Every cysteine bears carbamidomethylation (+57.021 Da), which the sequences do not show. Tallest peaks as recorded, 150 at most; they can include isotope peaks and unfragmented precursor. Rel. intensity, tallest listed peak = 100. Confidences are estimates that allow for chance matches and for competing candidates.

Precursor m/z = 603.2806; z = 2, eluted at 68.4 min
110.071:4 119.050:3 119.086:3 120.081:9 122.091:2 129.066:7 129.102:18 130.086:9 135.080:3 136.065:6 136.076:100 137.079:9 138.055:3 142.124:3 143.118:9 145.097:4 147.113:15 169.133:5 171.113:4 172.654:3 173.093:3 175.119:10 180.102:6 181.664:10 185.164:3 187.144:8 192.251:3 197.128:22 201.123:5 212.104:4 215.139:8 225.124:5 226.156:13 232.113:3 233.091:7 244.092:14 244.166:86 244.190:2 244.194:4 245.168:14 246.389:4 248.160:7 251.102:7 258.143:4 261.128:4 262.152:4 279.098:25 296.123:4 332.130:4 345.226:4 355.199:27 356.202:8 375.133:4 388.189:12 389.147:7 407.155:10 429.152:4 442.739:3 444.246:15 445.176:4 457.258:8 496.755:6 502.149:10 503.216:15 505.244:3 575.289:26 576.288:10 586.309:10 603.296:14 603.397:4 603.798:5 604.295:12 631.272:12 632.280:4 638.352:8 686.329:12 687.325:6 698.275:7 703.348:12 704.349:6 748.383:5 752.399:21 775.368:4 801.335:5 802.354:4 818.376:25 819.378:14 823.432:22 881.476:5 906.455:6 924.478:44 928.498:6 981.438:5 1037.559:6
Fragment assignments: 129.10 [y1-H2O] | 130.09 [y1-NH3] | 136.08 [imm. Y] | 137.08 [imm. Y isotope] | 147.11 [y1] | 197.13 [a2] | 225.12 [b2] | 226.16 [y2-H2O] | 244.09 [int DQ] | 244.17 [y2] | 245.17 [y2 isotope] | 251.10 [int YD-CO] | 279.10 [int YD] | 332.13 [int MAE] | 355.20 [y3-H2O] | 356.20 [y3-H2O isotope] | 375.13 [int DQM] | 388.19 [b3] | 407.16 [int YDQ] | 444.25 [y4] | 503.22 [b4] | 575.29 [y5] | 576.29 [y5 isotope] | 631.27 [b5] | 632.28 [b5 isotope] | 703.35 [y6] | 704.35 [y6 isotope] | 818.38 [y7] | 819.38 [y7 isotope] | 981.44 [y8]
Best match: [-17.0265]-QIYDQMAEPK
Certainty: confident, 99%
Modified residues: cyclisation to pyroglutamate on the N-terminus
Elemental formula: C53H80N12O18S
Theoretical neutral mass: 1204.5434 Da
Explained intensity: 56%
Bonds covered: 7 of 9
Protein match: NADH-quinone oxidoreductase subunit B (nuoB, P9WJH1)
Measured neutral mass: 1204.547 Da

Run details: Organism(s): Mycobacterium tuberculosis H37Rv. The study uses induction of the ribosome-stalling toxin VapC4 in Mycobacterium tuberculosis to find newly synthesized proteins and help annotate open reading frames. A vapC4 expression plasmid was induced (or not) with anhydrotetracycline in a parental strain and a vapBC4 deletion strain, and nascent proteins were labelled and enriched. The sample was digested using trypsin. Measured on Orbitrap Eclipse.